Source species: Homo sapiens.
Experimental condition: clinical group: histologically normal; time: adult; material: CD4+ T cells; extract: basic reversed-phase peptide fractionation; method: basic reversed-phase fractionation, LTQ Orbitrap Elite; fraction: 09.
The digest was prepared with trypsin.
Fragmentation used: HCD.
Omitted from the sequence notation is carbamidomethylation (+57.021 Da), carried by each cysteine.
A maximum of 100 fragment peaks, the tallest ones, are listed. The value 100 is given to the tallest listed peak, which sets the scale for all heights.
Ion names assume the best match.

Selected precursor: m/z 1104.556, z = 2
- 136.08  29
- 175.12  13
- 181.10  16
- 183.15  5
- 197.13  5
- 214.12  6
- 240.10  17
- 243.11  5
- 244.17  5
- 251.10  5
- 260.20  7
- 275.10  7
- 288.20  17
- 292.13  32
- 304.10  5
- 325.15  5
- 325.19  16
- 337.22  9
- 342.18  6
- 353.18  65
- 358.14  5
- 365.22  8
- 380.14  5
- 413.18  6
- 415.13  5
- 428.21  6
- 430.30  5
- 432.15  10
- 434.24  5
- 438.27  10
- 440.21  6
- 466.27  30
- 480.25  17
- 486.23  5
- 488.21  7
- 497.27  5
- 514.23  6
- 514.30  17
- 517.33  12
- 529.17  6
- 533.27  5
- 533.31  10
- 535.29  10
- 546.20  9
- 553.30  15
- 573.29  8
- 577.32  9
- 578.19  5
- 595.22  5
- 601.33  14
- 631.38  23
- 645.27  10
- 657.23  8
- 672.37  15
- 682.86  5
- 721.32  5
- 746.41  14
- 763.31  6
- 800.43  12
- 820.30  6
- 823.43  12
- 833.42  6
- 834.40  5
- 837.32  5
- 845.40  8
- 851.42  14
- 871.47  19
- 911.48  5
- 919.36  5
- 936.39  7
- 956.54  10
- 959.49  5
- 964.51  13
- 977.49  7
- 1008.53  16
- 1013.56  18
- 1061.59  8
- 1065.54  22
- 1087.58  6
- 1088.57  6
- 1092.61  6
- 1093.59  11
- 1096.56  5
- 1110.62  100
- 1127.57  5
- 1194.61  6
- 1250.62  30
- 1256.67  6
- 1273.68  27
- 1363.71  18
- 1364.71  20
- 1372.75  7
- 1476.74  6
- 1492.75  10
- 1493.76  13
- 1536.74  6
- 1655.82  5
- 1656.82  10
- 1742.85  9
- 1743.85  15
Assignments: 136.08 -> Y immonium | 175.12 -> y1 | 240.10 -> b2 | 243.11 -> internal GQG | 288.20 -> y2 | 325.19 -> a3 | 353.18 -> b3 | 380.14 -> internal SYE | 428.21 -> internal ELGQ | 438.27 -> a4 | 466.27 -> b4 | 497.27 -> y4-NH3 | 514.30 -> y4 | 533.27 -> y10^2 | 535.29 -> b5-H2O | 553.30 -> b5 | 601.33 -> y5 | 672.37 -> y6 | 800.43 -> y7 | 845.40 -> b7 | 871.47 -> y8 | 1008.53 -> y9 | 1065.54 -> y10 | 1250.62 -> y12 | 1363.71 -> y13 | 1364.71 -> y13+i | 1492.75 -> y14 | 1493.76 -> y14+i | 1536.74 -> b14 | 1655.82 -> y15 | 1656.82 -> y15+i | 1742.85 -> y16 | 1743.85 -> y16+i
Matches:
1. (pyro)-QQLLSYELGQGHAQASPEIR | secure
Modifications: cyclisation to pyroglutamate on the N-terminus
Formula: C96H150N28O32
Explained intensity: 44%
Organism: Homo sapiens
Precursor neutral mass: 2207.097 Da
Another precursor seems to contribute: YQMGDQNVYPGPIDNSGLLK, charge 2, m/z 1105.03; its peaks: 260.20 -> y2 | 292.13 -> b2 | 430.30 -> y4 | 517.33 -> y5 | 595.22 -> b5 | 631.38 -> y6 | 746.41 -> y7 | 837.32 -> b7 | 936.39 -> b8 | 956.54 -> y9 | 1013.56 -> y10 | 1110.62 -> y11 | 1273.68 -> y12 | 1372.75 -> y13